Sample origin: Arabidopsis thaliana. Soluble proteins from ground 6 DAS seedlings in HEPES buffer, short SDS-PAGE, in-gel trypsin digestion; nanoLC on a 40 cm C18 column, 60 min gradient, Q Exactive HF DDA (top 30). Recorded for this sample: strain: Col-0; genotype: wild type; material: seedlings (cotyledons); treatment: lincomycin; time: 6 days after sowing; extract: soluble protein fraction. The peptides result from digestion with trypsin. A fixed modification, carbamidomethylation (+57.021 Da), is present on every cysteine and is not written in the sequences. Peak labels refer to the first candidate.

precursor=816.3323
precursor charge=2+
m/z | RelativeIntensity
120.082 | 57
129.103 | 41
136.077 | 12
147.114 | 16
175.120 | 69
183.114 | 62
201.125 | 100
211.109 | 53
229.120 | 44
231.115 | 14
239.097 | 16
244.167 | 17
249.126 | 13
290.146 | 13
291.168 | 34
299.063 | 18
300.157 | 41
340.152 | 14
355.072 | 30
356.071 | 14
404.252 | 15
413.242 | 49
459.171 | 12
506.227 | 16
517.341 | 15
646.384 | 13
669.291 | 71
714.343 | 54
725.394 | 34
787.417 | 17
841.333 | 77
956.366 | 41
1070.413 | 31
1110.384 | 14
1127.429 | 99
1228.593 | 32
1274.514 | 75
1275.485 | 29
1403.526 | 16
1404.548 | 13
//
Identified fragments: 175.120 = y1+; 290.146 = y2+; 506.227 = y4+; 669.291 = y5+; 841.333 = y7+; 956.366 = y8+; 1070.413 = y9+; 1127.429 = y10+; 1274.514 = y11+; 1403.526 = y12+; 229.120 = b2+; 1110.384 = y10-NH3+; 211.109 = b2-H2O+; 340.152 = b3-H2O+; 201.125 = a2+; 120.082 = imm(F); 136.077 = imm(Y)
Likeliest peptide: EVEFGNDGDYSEDR (0.99)
Theoretical neutral mass: 1630.6383 Da | Explained intensity: 57% | Bonds covered: 10 of 13 | Residues the ladder does not order: E1-V2, G8-D9, S11-E12